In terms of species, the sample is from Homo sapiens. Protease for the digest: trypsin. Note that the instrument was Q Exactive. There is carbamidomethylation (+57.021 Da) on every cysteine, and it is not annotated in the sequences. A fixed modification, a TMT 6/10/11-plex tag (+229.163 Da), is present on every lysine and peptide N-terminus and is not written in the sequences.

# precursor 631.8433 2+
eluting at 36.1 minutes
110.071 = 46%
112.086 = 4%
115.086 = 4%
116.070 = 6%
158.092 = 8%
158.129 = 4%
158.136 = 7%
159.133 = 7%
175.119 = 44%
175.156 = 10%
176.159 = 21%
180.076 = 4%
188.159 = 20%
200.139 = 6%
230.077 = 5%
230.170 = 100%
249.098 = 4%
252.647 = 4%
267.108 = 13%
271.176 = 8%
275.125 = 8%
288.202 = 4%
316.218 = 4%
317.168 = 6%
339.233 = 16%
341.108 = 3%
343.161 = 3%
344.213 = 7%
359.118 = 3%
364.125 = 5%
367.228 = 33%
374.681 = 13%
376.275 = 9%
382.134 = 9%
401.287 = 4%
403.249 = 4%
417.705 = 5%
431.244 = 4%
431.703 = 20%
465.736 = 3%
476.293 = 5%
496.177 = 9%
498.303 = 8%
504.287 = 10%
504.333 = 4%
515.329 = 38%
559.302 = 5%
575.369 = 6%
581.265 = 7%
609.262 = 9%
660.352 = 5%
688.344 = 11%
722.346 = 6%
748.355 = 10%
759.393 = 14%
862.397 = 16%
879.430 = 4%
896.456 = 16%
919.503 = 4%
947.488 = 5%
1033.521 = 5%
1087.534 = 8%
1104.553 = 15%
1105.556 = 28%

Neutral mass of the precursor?
1261.672 Da, obtained as 2 × (m/z − 1.00728).

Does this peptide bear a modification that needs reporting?
The answer is no.

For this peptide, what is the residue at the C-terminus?
Arginine, i.e. R.

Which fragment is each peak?
175.119 y1 +R
288.202 y2 +L
401.287 y3 +L
515.329 y4 +N
759.393 y6 +ED
896.456 y7 +H
367.228 b1 +H
504.287 b2 +H
748.355 b4 +ED
374.681 b4(2+)
862.397 b5 +N
431.703 b5(2+)
158.092 y1-NH3
271.176 y2-NH3
498.303 y4-NH3
879.430 y7-NH3
339.233 a1
476.293 a2
230.077 int(DN)
249.098 int(HE-H2O)
267.108 int(HE)
341.108 int(EDN-H2O)
343.161 int(DNL)
359.118 int(EDN)
364.125 int(HED-H2O)
382.134 int(HED)
496.177 int(HEDN)
110.071 H immonium
112.086 R-NH3 immonium
230.170 intact tag

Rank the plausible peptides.
HHEDNLLR
Match probability: 0.99
Further peaks fit a co-eluting peptide: NSQEAQK, charge 2, m/z 631.86; its peaks: y1 376.275, b2 431.244, y2 504.333, b3 559.302, y3 575.369, b4 688.344, y6 919.503